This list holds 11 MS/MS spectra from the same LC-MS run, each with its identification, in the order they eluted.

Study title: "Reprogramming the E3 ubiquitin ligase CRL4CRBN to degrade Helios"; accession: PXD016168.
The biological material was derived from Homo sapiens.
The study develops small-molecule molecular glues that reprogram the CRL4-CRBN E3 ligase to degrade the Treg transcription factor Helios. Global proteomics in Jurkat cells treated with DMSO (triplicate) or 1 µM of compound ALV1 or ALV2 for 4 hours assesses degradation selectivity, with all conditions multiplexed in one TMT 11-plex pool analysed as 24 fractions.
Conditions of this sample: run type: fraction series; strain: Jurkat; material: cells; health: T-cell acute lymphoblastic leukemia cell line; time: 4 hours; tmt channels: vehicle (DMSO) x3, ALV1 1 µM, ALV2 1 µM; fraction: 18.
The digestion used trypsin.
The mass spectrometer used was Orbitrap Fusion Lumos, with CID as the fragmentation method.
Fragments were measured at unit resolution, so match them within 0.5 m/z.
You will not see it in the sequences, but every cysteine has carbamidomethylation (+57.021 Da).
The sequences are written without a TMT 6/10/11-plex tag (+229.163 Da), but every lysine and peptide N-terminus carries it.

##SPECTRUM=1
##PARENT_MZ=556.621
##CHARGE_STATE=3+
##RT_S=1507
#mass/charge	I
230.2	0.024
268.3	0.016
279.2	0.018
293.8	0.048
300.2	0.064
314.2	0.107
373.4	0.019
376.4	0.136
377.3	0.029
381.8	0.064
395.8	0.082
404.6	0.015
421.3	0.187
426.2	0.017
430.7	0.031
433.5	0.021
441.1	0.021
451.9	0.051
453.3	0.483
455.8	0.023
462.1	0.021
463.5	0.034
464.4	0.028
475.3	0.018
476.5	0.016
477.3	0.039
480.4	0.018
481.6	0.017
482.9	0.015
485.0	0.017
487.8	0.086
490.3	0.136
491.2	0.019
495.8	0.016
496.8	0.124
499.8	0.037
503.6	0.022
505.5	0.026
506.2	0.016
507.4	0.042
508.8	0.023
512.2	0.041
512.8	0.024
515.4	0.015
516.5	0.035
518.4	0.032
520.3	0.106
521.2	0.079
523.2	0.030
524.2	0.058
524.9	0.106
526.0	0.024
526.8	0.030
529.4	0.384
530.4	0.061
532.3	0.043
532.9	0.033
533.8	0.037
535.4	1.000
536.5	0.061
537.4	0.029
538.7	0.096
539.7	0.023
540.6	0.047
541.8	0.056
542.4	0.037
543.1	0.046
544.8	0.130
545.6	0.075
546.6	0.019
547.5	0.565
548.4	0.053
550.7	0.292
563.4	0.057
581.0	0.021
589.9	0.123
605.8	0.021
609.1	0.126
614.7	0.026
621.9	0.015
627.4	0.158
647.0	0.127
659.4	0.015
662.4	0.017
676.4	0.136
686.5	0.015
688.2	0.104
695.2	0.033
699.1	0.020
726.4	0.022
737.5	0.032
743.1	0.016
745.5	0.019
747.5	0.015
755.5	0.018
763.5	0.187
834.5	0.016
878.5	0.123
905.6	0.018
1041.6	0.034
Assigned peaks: 547.5 (y3) | 453.3 (b5++) | 529.4 (y3-H2O) | 550.7 (parent-H2O+++) | 763.5 (y5) | 627.4 (b3) | 490.3 (y2 or b2) | 376.4 (y1) | 676.4 (y4) | 647.0 (b9++) | 496.8 (b6++) | 589.9 (y8++ or b8++) | 878.5 (y6) | 314.2 (b3++) | 487.8 (b6-H2O++) | 395.8 (b4++) | 548.4 (y3 M+1) | 1041.6 (y7)
Best candidate: M[+15.9949]LHYDSEGNK
Confidence: near certain, 99%

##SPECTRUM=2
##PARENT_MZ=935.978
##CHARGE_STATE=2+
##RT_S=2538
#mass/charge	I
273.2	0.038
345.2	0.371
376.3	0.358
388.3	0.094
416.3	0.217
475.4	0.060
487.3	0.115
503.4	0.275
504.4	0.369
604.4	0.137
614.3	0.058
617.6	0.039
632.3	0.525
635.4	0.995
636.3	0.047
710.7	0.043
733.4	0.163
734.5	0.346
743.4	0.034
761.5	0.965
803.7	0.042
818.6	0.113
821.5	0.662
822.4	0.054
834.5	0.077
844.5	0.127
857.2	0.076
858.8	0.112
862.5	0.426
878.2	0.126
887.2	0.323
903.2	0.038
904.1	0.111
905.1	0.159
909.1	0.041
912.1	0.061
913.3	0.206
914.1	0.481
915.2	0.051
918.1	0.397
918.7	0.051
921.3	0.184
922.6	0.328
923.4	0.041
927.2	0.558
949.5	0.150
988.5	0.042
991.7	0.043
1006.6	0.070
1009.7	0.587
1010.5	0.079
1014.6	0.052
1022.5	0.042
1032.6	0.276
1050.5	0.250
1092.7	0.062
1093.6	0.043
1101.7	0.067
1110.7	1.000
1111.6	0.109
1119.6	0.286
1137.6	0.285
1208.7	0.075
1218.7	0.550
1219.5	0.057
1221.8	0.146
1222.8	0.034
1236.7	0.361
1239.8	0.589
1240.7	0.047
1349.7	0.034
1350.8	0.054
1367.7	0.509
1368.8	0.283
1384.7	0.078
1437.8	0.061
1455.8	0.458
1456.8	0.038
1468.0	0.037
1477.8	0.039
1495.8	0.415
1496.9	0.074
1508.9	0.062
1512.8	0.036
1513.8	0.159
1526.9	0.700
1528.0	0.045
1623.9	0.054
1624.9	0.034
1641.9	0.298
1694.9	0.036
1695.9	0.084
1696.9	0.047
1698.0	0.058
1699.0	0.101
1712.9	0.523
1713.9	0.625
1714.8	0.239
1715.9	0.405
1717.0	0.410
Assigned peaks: 1110.7 (y8) | 635.4 (y3) | 761.5 (b5) | 1526.9 (y12) | 821.5 (y5) | 1239.8 (y9) | 1009.7 (y7) | 927.2 (parent-H2O++) | 1218.7 (b10-H2O) | 632.3 (b4) | 1367.7 (b11) | 1455.8 (y11) | 862.5 (b6) | 1495.8 (b12) | 345.2 (b1) | 504.4 (y2) | 1236.7 (b10) | 376.3 (y1) | 734.5 (y4) | 922.6 (y6) | 1119.6 (b9-H2O) | 1137.6 (b9) | 1368.8 (y10) | 1032.6 (b8-H2O) | 503.4 (b3) | 1050.5 (b8) | 416.3 (b2) | 733.4 (a5) | 949.5 (b7) | 1221.8 (y9-H2O) | 604.4 (a4) | 844.5 (b6-H2O) | 487.3 (y2-NH3) | 1111.6 (y8 M+1) | 388.3 (a2) | 1010.5 (y7 M+1) | 834.5 (a6) | 1208.7 (a10) | 1496.9 (b12 M+1) | 1092.7 (y8-H2O) | 1508.9 (y12-H2O) | 1437.8 (y11-H2O) | 475.4 (a3) | 614.3 (b4-H2O) | 1219.5 (b10-H2O M+1) | 1350.8 (y10-H2O) | 822.4 (y5 M+1) | 636.3 (y3 M+1) | 1240.7 (y9 M+1) | 1528.0 (y12 M+1) | 991.7 (y7-H2O) | 803.7 (y5-H2O) | 1477.8 (b12-H2O) | 1456.8 (y11 M+1) | 743.4 (b5-H2O) | 1222.8 (y9-H2O M+1) | 1349.7 (b11-H2O)
Best candidate: DASEETSTSVMQK
Confidence: near certain, 99%

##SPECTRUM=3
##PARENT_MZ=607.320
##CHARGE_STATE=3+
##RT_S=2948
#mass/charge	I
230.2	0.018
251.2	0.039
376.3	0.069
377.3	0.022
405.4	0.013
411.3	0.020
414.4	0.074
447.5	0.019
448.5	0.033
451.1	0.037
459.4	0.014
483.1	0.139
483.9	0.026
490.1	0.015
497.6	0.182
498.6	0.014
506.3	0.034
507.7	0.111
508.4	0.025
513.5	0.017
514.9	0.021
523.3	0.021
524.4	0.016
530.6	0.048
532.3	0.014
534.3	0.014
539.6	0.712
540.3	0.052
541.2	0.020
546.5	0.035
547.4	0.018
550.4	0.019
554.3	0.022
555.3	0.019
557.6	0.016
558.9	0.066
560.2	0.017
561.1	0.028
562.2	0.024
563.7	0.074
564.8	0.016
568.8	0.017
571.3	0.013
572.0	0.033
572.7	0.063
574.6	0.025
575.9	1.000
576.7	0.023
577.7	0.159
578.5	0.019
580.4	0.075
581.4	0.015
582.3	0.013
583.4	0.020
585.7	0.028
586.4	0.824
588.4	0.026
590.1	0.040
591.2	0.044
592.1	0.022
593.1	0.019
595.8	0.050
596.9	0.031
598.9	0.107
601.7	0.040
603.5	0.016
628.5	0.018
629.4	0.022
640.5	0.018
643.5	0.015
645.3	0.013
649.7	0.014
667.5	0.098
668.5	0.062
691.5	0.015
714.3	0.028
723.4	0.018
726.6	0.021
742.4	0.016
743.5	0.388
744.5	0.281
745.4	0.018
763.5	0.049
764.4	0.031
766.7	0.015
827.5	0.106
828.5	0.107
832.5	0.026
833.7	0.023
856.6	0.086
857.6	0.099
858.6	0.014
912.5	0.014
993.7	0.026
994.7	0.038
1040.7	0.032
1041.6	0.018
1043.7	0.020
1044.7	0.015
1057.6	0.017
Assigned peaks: 539.6 (y7++) | 743.5 (b5) | 497.6 (b7++) | 577.7 (b8++) | 483.1 (y6++) | 827.5 (y5) | 667.5 (y4) | 856.6 (b6) | 376.3 (y1) | 993.7 (b7) | 377.3 (y1 M+1) | 523.3 (y2)
Best candidate: GIVEDIHCGSM[+15.9949]K
Confidence: very likely, 95%

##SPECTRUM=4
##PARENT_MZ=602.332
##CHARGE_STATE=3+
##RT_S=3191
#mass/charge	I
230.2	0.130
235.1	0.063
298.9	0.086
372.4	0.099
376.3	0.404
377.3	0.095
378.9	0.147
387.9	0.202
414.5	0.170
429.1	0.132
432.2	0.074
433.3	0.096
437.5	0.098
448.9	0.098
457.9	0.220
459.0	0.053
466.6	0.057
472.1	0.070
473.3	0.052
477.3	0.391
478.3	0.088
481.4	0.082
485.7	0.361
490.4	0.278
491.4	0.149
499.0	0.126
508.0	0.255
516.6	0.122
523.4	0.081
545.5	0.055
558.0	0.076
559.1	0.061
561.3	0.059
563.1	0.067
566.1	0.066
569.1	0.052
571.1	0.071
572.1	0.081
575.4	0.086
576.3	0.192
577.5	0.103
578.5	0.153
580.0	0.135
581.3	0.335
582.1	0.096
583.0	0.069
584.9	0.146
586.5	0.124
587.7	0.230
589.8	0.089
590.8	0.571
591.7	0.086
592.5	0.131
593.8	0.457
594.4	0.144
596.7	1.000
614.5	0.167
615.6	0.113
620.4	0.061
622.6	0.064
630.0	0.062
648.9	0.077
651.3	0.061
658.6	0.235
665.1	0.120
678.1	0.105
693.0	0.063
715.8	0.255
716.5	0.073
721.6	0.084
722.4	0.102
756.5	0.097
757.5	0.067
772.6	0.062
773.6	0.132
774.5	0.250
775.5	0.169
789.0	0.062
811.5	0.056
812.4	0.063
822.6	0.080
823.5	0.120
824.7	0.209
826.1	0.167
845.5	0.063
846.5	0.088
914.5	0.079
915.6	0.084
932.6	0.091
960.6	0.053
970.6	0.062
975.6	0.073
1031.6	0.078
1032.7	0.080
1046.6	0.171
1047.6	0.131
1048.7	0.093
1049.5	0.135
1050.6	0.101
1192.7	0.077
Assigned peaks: 376.3 (y1) | 477.3 (y2) | 774.5 (y4 or b6) | 457.9 (b8-H2O++) | 387.9 (b6++ or y4++) | 576.3 (b4) | 614.5 (y3) | 516.6 (y7++ or b9++) | 665.1 (b11++) | 372.4 (b2) | 377.3 (y1 M+1) | 932.6 (b8) | 478.3 (y2 M+1) | 914.5 (b8-H2O) | 845.5 (b7) | 960.6 (y6)
Best candidate: AAGFPTASVCHTK
Confidence: near certain, 99%

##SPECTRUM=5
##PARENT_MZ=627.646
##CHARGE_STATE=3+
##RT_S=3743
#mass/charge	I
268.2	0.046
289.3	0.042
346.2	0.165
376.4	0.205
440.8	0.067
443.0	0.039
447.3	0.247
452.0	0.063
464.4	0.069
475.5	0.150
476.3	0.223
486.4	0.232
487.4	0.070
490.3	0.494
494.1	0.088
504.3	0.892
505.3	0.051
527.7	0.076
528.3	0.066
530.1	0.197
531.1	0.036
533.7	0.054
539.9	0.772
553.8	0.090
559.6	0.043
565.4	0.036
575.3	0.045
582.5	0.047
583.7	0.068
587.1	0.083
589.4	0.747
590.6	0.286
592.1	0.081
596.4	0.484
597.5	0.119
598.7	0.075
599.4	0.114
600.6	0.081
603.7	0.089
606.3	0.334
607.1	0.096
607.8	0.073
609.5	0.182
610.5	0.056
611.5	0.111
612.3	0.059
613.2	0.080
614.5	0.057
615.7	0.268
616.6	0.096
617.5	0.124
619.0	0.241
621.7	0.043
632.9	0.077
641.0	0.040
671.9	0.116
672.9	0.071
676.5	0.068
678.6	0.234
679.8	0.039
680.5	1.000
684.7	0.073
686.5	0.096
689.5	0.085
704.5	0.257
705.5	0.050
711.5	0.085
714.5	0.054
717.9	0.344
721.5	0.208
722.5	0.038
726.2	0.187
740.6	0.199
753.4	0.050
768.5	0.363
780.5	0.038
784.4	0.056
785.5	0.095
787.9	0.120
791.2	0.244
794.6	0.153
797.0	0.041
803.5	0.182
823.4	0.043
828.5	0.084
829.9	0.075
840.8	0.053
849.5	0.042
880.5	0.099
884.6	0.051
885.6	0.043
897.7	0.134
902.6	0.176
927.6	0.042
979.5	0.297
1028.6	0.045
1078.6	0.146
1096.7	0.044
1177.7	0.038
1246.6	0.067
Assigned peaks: 680.5 (b11-H2O++) | 504.3 (y5) | 539.9 (b8++) | 589.4 (b9++) | 490.3 (b7++) | 768.5 (b13++) | 717.9 (b12++) | 979.5 (b7) | 704.5 (y7) | 447.3 (y4) | 486.4 (y5-H2O) | 530.1 (y11++) | 803.5 (y8) | 902.6 (y9) | 346.2 (y3) | 1078.6 (b8) | 617.5 (y6) | 787.9 (b14-H2O++) | 599.4 (y6-H2O) | 880.5 (b6) | 686.5 (y7-H2O) | 603.7 (y12++) | 689.5 (b11++) | 632.9 (b10++) | 676.5 (b4) | 1246.6 (b10-H2O) | 452.0 (y9++) | 505.3 (y5 M+1) | 705.5 (y7 M+1) | 823.4 (b5) | 289.3 (y2) | 797.0 (b14++) | 1177.7 (b9)
Best candidate: DSEDM[+15.9949]GVVVSLGTGNR
Confidence: near certain, 99%

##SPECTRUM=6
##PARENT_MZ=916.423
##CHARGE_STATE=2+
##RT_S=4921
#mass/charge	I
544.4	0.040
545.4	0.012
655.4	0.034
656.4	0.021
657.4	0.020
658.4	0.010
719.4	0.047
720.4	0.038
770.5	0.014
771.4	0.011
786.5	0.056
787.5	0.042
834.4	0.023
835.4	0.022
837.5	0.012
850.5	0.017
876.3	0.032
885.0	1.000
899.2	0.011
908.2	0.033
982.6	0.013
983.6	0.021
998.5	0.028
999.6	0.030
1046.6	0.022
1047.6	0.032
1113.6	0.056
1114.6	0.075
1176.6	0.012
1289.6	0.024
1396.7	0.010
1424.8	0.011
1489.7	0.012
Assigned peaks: 786.5 (b5) | 1113.6 (b8) | 719.4 (y5) | 544.4 (b3) | 998.5 (b7) | 834.4 (y6) | 1046.6 (y8) | 545.4 (b3 M+1)
Best candidate: NAEIEPDDYFM[+15.9949]SR
Confidence: very likely, 90%

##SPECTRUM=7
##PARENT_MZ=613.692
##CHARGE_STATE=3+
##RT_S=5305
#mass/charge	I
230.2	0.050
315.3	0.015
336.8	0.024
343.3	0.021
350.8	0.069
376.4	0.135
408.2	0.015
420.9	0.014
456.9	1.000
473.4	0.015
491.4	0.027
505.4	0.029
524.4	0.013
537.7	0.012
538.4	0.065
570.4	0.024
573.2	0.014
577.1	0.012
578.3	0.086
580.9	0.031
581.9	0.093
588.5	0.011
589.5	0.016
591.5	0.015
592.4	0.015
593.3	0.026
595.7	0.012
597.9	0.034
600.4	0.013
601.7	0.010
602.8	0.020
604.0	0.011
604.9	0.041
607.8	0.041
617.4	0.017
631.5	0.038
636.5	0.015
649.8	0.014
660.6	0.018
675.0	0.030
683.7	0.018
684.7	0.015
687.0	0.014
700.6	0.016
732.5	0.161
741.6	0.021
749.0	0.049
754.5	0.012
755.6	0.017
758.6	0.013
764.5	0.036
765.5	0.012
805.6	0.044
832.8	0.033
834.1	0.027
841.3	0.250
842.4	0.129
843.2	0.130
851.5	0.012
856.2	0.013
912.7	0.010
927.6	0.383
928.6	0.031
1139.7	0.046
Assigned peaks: 456.9 (b4++) | 927.6 (y5) | 732.5 (b8++) | 376.4 (y1) | 578.3 (y3) | 350.8 (b2++) | 538.4 (b5++) | 749.0 (y8++) | 1139.7 (y7) | 607.8 (parent-H2O+++) | 631.5 (b6++) | 764.5 (y4) | 928.6 (y5 M+1) | 675.0 (b7++) | 491.4 (y2) | 570.4 (y7++) | 343.3 (b1) | 765.5 (y4 M+1) | 912.7 (b4)
Best candidate: LKPDYWSDK
Confidence: near certain, 99%

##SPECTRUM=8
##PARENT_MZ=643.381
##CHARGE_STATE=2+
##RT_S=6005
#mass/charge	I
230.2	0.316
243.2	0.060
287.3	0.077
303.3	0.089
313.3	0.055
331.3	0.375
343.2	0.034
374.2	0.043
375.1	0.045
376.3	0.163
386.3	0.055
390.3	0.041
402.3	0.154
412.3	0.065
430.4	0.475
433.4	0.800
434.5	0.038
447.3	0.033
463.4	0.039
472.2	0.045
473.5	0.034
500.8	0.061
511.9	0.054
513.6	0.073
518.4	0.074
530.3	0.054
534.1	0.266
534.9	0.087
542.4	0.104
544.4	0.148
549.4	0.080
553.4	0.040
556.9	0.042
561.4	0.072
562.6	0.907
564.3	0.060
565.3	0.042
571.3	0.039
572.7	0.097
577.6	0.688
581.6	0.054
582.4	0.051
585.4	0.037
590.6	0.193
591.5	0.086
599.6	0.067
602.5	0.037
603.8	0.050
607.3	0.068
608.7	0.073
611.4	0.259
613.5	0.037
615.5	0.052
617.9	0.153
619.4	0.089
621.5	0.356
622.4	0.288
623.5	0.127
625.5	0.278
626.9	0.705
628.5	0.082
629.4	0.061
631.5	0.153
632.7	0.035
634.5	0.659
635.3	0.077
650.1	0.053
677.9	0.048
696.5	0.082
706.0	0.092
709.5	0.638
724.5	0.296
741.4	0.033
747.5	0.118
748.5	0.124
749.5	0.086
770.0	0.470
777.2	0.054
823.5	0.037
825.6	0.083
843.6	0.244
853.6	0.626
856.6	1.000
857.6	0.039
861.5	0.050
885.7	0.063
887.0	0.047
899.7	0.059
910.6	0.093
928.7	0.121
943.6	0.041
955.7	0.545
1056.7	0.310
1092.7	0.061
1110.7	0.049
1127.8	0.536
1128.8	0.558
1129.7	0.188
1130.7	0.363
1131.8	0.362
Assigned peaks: 856.6 (y5) | 433.4 (y2) | 577.6 (b3) | 634.5 (parent-H2O++) | 709.5 (y4) | 853.6 (b5) | 955.7 (y6) | 430.4 (b2) | 331.3 (b1) | 724.5 (b4) | 376.3 (y1) | 402.3 (a2) | 544.4 (y3-H2O) | 910.6 (b6) | 303.3 (a1) | 696.5 (a4) | 549.4 (a3) | 857.6 (y5 M+1) | 434.5 (y2 M+1)
Best candidate: TVFFEGK
Confidence: near certain, 99%

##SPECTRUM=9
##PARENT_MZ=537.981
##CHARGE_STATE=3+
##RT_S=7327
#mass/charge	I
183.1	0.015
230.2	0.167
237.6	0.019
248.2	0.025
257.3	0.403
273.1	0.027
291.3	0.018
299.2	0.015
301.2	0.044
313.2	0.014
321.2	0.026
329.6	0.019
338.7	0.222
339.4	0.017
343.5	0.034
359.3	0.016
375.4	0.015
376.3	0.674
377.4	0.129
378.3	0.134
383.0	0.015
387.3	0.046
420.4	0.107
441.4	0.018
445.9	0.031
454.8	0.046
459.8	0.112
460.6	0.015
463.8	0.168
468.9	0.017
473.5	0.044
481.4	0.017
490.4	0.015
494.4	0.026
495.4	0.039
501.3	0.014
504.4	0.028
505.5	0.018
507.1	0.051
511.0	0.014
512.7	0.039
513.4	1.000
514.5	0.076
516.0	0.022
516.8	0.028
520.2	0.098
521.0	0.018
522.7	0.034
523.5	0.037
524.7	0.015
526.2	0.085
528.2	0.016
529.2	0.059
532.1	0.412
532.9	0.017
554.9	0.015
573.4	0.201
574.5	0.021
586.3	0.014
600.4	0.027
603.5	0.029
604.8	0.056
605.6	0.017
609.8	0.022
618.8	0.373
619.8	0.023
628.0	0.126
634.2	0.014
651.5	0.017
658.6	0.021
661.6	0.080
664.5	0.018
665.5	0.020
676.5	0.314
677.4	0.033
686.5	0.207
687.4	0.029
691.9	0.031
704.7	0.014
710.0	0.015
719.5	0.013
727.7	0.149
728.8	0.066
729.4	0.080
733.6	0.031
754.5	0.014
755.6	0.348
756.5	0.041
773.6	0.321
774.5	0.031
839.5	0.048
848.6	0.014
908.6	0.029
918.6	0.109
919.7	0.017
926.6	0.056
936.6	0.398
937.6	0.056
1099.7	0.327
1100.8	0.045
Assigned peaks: 513.4 (y2) | 376.3 (y1) | 532.1 (parent-H2O+++) | 257.3 (y2++) | 936.6 (b6) | 618.8 (b8++ or y8++) | 755.6 (b5-H2O) | 1099.7 (b7) | 773.6 (b5) | 676.5 (y3) | 338.7 (y3++) | 686.5 (b4) | 573.4 (b3) | 463.8 (y5++) | 378.3 (b5-H2O++) | 459.8 (b6-H2O++) | 918.6 (b6-H2O) | 420.4 (y4++) | 520.2 (y6++) | 514.5 (y2 M+1) | 937.6 (b6 M+1) | 926.6 (y5) | 839.5 (y4) | 1100.8 (b7 M+1) | 756.5 (b5-H2O M+1) | 495.4 (y2-H2O) | 677.4 (y3 M+1) | 774.5 (b5 M+1) | 687.4 (b4 M+1) | 574.5 (b3 M+1) | 919.7 (b6-H2O M+1)
Best candidate: FPVLSYYHK
Confidence: near certain, 99%

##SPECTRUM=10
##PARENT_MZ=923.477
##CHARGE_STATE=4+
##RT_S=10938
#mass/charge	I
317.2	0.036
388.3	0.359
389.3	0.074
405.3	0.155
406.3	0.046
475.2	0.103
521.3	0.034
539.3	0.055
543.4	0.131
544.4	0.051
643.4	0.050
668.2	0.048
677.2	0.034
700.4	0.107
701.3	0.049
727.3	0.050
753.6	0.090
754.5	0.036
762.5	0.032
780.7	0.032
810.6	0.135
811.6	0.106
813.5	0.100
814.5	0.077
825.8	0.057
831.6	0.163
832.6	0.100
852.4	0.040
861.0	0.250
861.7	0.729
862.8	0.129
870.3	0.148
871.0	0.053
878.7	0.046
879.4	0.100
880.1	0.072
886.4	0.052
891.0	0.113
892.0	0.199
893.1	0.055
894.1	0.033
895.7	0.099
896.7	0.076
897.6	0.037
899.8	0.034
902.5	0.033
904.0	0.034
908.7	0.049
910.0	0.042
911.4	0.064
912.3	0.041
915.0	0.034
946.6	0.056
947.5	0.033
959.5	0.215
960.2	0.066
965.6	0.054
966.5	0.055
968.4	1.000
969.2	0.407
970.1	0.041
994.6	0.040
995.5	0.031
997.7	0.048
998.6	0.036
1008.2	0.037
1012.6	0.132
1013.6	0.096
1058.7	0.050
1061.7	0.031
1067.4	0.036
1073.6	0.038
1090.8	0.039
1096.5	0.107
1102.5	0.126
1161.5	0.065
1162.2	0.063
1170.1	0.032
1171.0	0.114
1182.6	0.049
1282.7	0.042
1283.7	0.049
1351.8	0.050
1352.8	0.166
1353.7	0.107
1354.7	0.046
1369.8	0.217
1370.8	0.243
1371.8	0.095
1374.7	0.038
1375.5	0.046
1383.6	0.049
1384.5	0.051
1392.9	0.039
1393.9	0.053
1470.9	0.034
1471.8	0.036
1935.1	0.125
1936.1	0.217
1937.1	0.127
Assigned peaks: 968.4 (b17++) | 388.3 (y4) | 1352.8 (y15) | 810.6 (b6) | 543.4 (b3) | 1935.1 (b17) | 700.4 (y8) | 1353.7 (y15 M+1) | 475.2 (y5) | 895.7 (a7) | 753.6 (b5) | 389.3 (y4 M+1) | 544.4 (b3 M+1) | 643.4 (y7) | 701.3 (y8 M+1) | 317.2 (b1) | 754.5 (b5 M+1)
Best candidate: SPEPLGLPQSQSAQALTPPPIPNGSAPEGPASPGSQ
Confidence: very likely, 90%

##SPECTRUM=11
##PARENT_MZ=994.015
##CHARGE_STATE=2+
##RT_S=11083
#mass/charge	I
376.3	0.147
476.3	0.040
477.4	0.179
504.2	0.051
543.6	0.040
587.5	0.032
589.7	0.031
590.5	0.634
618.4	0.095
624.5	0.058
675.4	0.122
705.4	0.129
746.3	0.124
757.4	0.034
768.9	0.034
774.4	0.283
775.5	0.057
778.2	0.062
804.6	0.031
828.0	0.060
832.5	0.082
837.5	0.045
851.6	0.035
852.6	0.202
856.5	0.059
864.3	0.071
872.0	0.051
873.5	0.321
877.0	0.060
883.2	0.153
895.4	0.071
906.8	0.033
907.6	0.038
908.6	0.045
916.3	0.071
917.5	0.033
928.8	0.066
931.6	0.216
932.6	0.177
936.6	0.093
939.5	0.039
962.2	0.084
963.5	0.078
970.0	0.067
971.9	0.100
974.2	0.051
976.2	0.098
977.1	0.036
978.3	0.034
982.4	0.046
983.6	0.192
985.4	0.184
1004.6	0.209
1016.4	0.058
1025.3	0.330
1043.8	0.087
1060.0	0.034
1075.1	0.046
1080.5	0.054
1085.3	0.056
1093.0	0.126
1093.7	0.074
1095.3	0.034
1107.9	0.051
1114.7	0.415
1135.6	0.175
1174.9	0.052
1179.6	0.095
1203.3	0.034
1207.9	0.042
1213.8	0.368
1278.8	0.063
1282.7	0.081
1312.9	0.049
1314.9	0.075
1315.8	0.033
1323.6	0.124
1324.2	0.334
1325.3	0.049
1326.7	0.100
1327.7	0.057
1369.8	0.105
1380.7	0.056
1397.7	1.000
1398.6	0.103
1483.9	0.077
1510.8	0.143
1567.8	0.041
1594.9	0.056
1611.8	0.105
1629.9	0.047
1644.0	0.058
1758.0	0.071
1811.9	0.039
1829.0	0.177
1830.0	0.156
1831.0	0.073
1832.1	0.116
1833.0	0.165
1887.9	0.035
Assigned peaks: 1397.7 (b10) | 590.5 (y3) | 1114.7 (y7) | 1213.8 (y8) | 873.5 (b6) | 774.4 (b5) | 1004.6 (b7) | 852.6 (y5) | 983.6 (y6) | 985.4 (parent-H2O++) | 477.4 (y2) | 1135.6 (b8) | 376.3 (y1) | 1510.8 (b11) | 705.4 (y4) | 675.4 (b4) | 1611.8 (b12) | 1369.8 (y10) | 1398.6 (b10 M+1) | 618.4 (b3) | 1282.7 (b9) | 1483.9 (y11) | 856.5 (b6-NH3) | 1644.0 (y12) | 775.5 (b5 M+1) | 1594.9 (b12-NH3) | 1380.7 (b10-NH3) | 504.2 (b2) | 1312.9 (y9) | 476.3 (a2) | 757.4 (b5-NH3)
Best candidate: NCNGVVMMFDITK
Confidence: near certain, 99%